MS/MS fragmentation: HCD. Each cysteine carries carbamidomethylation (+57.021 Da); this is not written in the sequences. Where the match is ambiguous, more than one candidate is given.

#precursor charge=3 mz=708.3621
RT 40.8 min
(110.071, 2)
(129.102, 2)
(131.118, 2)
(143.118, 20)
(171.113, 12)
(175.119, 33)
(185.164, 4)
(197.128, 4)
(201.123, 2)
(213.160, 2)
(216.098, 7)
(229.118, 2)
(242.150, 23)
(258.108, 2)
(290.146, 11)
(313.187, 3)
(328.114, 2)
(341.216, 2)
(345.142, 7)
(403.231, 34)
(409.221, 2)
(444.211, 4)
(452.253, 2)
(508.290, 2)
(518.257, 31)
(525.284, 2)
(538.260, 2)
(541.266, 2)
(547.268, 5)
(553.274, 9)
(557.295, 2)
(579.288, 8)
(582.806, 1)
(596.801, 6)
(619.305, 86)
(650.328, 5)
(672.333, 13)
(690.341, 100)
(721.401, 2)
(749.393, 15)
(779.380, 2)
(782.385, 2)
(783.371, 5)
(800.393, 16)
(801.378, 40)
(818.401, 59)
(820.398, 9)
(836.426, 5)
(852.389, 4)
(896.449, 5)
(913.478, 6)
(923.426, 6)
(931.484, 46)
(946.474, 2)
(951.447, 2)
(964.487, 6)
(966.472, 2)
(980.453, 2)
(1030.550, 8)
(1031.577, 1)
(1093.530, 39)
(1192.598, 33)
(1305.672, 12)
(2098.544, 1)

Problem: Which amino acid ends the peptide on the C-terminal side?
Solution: Arginine, symbol R.

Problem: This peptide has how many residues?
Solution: 20 residues long.

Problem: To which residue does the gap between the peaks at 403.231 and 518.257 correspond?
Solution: With a residue mass of 115.027, aspartate (D) matches the gap of 115.026.

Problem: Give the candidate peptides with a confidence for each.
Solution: GLASSHPVSQEVLQATDIDR (prob. 0.99)

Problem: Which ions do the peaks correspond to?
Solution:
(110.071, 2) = H immonium
(129.102, 2) = unknown
(131.118, 2) = unknown
(143.118, 20) = a2
(171.113, 12) = b2
(175.119, 33) = y1
(185.164, 4) = internal VL-CO
(197.128, 4) = internal PV
(201.123, 2) = internal EV-CO
(213.160, 2) = internal VL
(216.098, 7) = internal SQ
(229.118, 2) = internal EV
(242.150, 23) = b3
(258.108, 2) = internal QE
(290.146, 11) = y2
(313.187, 3) = internal LQA
(328.114, 2) = unknown
(341.216, 2) = internal VLQ
(345.142, 7) = internal SQE
(403.231, 34) = y3
(409.221, 2) = unknown
(444.211, 4) = internal VSQE
(452.253, 2) = unknown
(508.290, 2) = unknown
(518.257, 31) = y4
(525.284, 2) = unknown
(538.260, 2) = b11-H2O(2+)
(541.266, 2) = unknown
(547.268, 5) = b11(2+)
(553.274, 9) = b6
(557.295, 2) = unknown
(579.288, 8) = unknown
(582.806, 1) = unknown
(596.801, 6) = b12(2+)
(619.305, 86) = y5
(650.328, 5) = b7
(672.333, 13) = y6-H2O
(690.341, 100) = y6
(721.401, 2) = a8
(749.393, 15) = b8
(779.380, 2) = unknown
(782.385, 2) = unknown
(783.371, 5) = unknown
(800.393, 16) = y7-H2O
(801.378, 40) = y7-NH3
(818.401, 59) = y7
(820.398, 9) = unknown
(836.426, 5) = b9
(852.389, 4) = unknown
(896.449, 5) = unknown
(913.478, 6) = y8-H2O
(923.426, 6) = unknown
(931.484, 46) = y8
(946.474, 2) = b10-H2O
(951.447, 2) = unknown
(964.487, 6) = b10
(966.472, 2) = b19-NH3(2+)
(980.453, 2) = unknown
(1030.550, 8) = y9
(1031.577, 1) = unknown
(1093.530, 39) = b11
(1192.598, 33) = b12
(1305.672, 12) = b13
(2098.544, 1) = unknown

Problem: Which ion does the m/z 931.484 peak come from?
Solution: m/z 931.484 is assigned as y8, that is, the last 8 residues (LQATDIDR), charge 1+.

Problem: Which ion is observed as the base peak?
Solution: m/z 690.341 = y6; the last 6 residues (ATDIDR), charge 1+.